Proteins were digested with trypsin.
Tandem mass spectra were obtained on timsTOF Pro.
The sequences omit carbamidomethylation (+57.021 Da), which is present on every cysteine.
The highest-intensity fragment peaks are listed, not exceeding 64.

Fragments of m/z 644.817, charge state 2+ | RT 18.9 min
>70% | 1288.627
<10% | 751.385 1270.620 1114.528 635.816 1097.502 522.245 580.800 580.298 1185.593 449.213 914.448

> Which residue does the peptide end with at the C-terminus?
Glycine, symbol G.

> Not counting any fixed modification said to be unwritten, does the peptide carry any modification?
No, nothing to report.

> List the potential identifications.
{"ERPRPDYEAVG": "99%"}

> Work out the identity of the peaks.
449.21: b7-NH3^2 | 522.25: b8^2 | 580.30: y10^2 | 580.80: y10^2 isotope | 635.82: precursor-H2O^2 | 751.39: b6 | 914.45: b7 | 1097.50: b9-NH3 | 1114.53: b9 | 1288.63: precursor

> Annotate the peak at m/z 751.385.
You are looking at b6 at m/z 751.385, which corresponds to the first 6 residues (ERPRPD), charge 1+.